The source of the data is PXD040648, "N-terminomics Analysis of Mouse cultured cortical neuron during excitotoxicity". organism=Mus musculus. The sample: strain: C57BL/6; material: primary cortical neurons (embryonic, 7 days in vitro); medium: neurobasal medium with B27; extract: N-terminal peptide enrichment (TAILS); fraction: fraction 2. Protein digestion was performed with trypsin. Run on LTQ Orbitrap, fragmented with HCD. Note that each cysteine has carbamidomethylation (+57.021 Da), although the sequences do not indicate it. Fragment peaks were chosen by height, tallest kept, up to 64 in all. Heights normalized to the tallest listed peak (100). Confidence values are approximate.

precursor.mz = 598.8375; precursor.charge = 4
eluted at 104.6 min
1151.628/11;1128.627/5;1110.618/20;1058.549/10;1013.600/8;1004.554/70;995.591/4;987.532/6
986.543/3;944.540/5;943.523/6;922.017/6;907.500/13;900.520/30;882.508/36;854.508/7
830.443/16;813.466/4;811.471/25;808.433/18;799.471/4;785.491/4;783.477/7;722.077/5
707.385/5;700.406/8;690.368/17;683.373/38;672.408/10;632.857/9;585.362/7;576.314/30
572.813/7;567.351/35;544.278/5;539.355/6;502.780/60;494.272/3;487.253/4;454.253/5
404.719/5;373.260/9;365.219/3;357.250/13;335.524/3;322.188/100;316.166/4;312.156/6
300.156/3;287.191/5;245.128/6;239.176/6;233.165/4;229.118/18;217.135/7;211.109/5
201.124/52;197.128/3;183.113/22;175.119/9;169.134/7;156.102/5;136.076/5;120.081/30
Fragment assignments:
| m/z | ion |
|---|---|
| 175.12 | y1 +R |
| 322.19 | y2 +F |
| 707.39 | y5 +NK[Dimethyl]D |
| 808.43 | y6 +T |
| 404.72 | y6(2+) |
| 907.50 | y7 +V |
| 454.25 | y7(2+) |
| 1004.55 | y8 +P |
| 502.78 | y8(2+) |
| 335.52 | y8(3+) |
| 1151.63 | y9 +F |
| 576.31 | y9(2+) |
| 632.86 | y10(2+) +I |
| 690.37 | y11(2+) +D |
| 722.08 | y18(3+) |
| 229.12 | b2 +EV |
| 585.36 | b5 +TVK[Dimethyl] |
| 900.52 | b8 +PFA |
| 1013.60 | b9 +I |
| 1128.63 | b10 +D |
| 986.54 | y8-H2O |
| 987.53 | y8-NH3 |
| 494.27 | y8-NH3(2+) |
| 211.11 | b2-H2O |
| 312.16 | b3-H2O |
| 567.35 | b5-H2O |
| 811.47 | b7-H2O |
| 882.51 | b8-H2O |
| 995.59 | b9-H2O |
| 1110.62 | b10-H2O |
| 201.12 | a2 |
| 169.13 | internal-PV-CO |
| 197.13 | internal-PV |
| 217.14 | internal-PF-CO |
| 245.13 | internal-PF |
| 300.16 | internal-AID |
| 316.17 | internal-PFA |
| 357.25 | internal-TVK[Dimethyl] |
| 487.25 | internal-TNK[Dimethyl]D |
| 544.28 | internal-PFAID |
| 683.37 | internal-PVTNK[Dimethyl]D |
| 120.08 | Imm-F |
Matches:
- EVTVK[Dimethyl]PFAIDIFPVTNK[Dimethyl]DFR [0.85]
- something unlisted [0.15]
Mods: dimethylation on K5 and dimethylation on K17 | Molecular formula: C114H178N26O30 | Calculated mass: 2391.3202 Da | Precursor mass error: +0.3 ppm | Share of listed intensity explained: 83% | Protein: Inactive C-alpha-formylglycine-generating enzyme 2 (Sumf2, Q8BPG6) | Residues: 64-83 | Species: Mus musculus | Measured neutral mass: 2391.321 Da